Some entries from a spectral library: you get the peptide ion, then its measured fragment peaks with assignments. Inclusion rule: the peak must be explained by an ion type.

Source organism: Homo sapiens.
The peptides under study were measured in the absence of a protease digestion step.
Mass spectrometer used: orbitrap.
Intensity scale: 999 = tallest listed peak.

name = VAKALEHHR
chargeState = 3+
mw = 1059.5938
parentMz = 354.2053
idx MZ int assignment
1 110.071 749 imm(H)
2 112.087 82 imm(R-NH3)
3 143.118 182 a2+
4 171.112 66 b2+
5 175.119 745 y1+
6 289.644 57 y4++
7 312.178 224 y2+
8 381.704 139 y6++
9 432.210 60 y3-NH3+
10 445.751 61 y7++
11 449.236 436 y3+
12 578.279 317 y4+
13 674.338 61 y5-NH3+
14 691.363 575 y5+
15 731.425 90 b7-H2O+
16 745.373 101 y6-NH3+
17 762.401 999 y6+
$$$$
Confidence: almost certain, 99%

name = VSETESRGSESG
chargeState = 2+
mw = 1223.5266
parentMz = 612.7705
idx MZ int assignment
1 102.055 170 imm(E)
2 145.060 16 y2-H2O+
3 159.113 241 a2+
4 163.071 218 y2+
5 169.097 107 b2-H2O+
6 187.108 231 b2+
7 189.087 35 internal SE-CO
8 199.071 102 internal SE-H2O
9 217.082 113 internal SE
10 274.103 21 y3-H2O+
11 298.139 145 b3-H2O+
12 316.150 22 b3+
13 399.188 21 b4-H2O+
14 417.197 19 b4+
15 554.230 27 y11-H2O++
16 592.268 29 y6+
17 679.298 335 y7+
18 790.328 41 y8-H2O+
19 808.341 392 y8+
20 891.376 35 y9-H2O+
21 909.390 957 y9+
22 933.427 46 b9+
23 1020.415 74 y10-H2O+
24 1038.431 645 y10+
25 1062.463 195 b10+
26 1107.450 152 y11-H2O+
27 1125.464 999 y11+
$$$$
Confidence: almost certain, 99%

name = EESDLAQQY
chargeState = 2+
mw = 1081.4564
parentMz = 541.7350
idx MZ int assignment
1 84.045 587 imm(E-H2O)
2 86.097 396 imm(L/I)
3 101.071 652 imm(Q)
4 102.055 94 a1+
5 136.076 562 imm(Y)
6 182.081 999 y1+
7 200.103 144 internal AQ
8 203.066 54 internal SD
9 231.098 134 a2+
10 241.082 256 b2-H2O+
11 257.125 38 internal QQ
12 259.093 129 b2+
13 292.129 564 y2-H2O+
14 293.113 711 y2-NH3+
15 310.140 223 y2+
16 316.150 182 internal SDL
17 328.114 65 b3-H2O+
18 332.109 108 internal ESD
19 420.186 55 y3-H2O+
20 421.171 45 y3-NH3+
21 443.141 518 b4-H2O+
22 445.190 38 internal ESDL
23 461.151 152 b4+
24 492.208 40 y4-NH3+
25 546.242 63 a5+
26 556.224 169 b5-H2O+
27 574.234 228 b5+
28 627.261 141 b6-H2O+
29 645.269 75 b6+
$$$$
Confidence: almost certain, 99%